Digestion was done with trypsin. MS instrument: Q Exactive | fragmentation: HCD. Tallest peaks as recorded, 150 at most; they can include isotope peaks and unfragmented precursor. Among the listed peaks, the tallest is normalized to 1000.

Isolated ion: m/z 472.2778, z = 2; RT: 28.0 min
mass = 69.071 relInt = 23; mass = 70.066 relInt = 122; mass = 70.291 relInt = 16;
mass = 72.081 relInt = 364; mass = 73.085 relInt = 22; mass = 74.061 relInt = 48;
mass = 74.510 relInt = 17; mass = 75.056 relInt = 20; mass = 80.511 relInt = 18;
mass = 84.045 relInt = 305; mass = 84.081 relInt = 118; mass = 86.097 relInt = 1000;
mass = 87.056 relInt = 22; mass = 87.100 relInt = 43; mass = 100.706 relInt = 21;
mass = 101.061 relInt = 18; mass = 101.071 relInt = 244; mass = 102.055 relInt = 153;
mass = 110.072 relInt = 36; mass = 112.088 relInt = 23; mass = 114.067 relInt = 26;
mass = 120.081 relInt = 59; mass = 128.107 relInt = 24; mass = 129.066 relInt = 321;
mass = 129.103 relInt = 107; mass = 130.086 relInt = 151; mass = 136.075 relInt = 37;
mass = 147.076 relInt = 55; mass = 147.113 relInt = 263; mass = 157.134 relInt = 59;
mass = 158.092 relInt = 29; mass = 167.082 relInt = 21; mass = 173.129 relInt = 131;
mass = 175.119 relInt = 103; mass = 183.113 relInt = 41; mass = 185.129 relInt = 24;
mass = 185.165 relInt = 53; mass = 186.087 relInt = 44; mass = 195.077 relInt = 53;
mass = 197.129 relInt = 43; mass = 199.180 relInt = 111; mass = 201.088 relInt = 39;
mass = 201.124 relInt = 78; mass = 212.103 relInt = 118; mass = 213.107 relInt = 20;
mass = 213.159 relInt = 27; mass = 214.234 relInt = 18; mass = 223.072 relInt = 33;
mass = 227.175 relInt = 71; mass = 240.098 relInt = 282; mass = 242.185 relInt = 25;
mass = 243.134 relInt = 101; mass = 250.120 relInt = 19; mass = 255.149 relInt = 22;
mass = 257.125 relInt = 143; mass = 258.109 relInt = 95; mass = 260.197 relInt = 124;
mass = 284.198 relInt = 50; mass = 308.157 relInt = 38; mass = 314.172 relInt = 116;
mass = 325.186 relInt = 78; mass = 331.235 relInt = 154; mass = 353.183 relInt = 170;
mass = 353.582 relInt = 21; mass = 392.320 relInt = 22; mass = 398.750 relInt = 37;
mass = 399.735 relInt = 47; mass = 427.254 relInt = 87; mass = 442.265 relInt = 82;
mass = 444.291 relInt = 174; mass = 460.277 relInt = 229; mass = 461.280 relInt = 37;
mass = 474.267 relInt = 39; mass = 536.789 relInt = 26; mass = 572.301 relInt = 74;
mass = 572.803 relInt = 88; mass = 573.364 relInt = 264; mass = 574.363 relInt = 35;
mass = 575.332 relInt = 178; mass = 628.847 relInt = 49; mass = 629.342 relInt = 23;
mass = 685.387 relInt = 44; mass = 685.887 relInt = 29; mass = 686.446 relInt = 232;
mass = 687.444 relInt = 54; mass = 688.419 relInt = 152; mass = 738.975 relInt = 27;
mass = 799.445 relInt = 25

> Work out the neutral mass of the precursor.
942.541 Da, i.e. (m/z − 1.00728) × 2.

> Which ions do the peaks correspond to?
immonium E-H2O = 84.045, immonium K-NH3 = 84.081, immonium L/I = 86.097, immonium L/I isotope = 87.100, immonium Q = 101.071, a(1) = 102.055, y(1)-H2O = 129.103, y(1)-NH3 = 130.086, y(1) = 147.113, internal AI-CO = 157.134, internal AI = 185.129, internal LL-CO = 199.180, internal EA = 201.088, internal LL = 227.175, b(2)-H2O = 240.098, y(2)-H2O = 242.185, internal LE = 243.134, b(2) = 258.109, y(2) = 260.197, internal LEA = 314.172, y(3) = 331.235, b(3)-H2O = 353.183, y(7)-H2O 2+ = 398.750, internal LLEA = 427.254, y(4)-H2O = 442.265, y(4) = 460.277, y(4) isotope = 461.280, y(5) = 573.364, y(5) isotope = 574.363, y(6) = 686.446, y(6) isotope = 687.444

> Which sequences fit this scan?
1. EQLLEAIK (prob. 0.99)
Probable second peptide in the scan: AGQLMGVLR/2 at m/z 472.77, with b(2) = 129.066, y(1) = 175.119, b(3) = 257.125, y(4) = 444.291, y(5) = 575.332, y(6) = 688.419